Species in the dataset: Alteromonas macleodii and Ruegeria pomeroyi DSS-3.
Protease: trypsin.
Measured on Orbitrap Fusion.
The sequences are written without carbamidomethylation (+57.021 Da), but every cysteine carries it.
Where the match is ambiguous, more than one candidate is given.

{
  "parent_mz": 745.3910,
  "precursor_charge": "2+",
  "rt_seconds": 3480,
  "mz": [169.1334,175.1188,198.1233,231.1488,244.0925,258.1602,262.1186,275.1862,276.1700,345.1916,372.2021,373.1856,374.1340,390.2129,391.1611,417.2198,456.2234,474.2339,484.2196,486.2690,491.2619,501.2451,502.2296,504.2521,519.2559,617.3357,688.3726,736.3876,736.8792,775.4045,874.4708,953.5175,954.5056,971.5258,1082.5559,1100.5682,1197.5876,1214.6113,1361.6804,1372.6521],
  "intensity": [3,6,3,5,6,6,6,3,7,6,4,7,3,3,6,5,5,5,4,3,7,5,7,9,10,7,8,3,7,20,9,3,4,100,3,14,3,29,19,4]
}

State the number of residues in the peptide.
The peptide has 14 residues.

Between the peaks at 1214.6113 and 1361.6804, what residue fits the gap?
Gap: 147.0691 | Match: phenylalanine (F) | Residue mass: 147.0684

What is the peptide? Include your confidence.
KFNEPVSALSGGQR, 0.99

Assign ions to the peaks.
m/z 175.1188: y1 +R
m/z 417.2198: y4 +GGQ
m/z 504.2521: y5 +S
m/z 617.3357: y6 +L
m/z 688.3726: y7 +A
m/z 775.4045: y8 +S
m/z 874.4708: y9 +V
m/z 971.5258: y10 +P
m/z 486.2690: y10++
m/z 1100.5682: y11 +E
m/z 1214.6113: y12 +N
m/z 1361.6804: y13 +F
m/z 276.1700: b2 +KF
m/z 390.2129: b3 +N
m/z 519.2559: b4 +E
m/z 953.5175: y10-H2O
m/z 954.5056: y10-NH3
m/z 1082.5559: y11-H2O
m/z 1197.5876: y12-NH3
m/z 258.1602: b2-H2O
m/z 372.2021: b3-H2O
m/z 373.1856: b3-NH3
m/z 501.2451: b4-H2O
m/z 502.2296: b4-NH3
m/z 491.2619: a4
m/z 736.3876: prec-H2O++
m/z 736.8792: prec-NH3++
m/z 244.0925: internal NE
m/z 262.1186: internal FN
m/z 391.1611: internal FNE

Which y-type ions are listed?
y1, y4, y5, y6, y7, y8, y9, y10, y11, y12 and y13.

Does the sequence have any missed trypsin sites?
Missed after K1; count 1.

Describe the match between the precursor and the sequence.
Theoretical m/z = 745.3915, thus error = -0.7 ppm.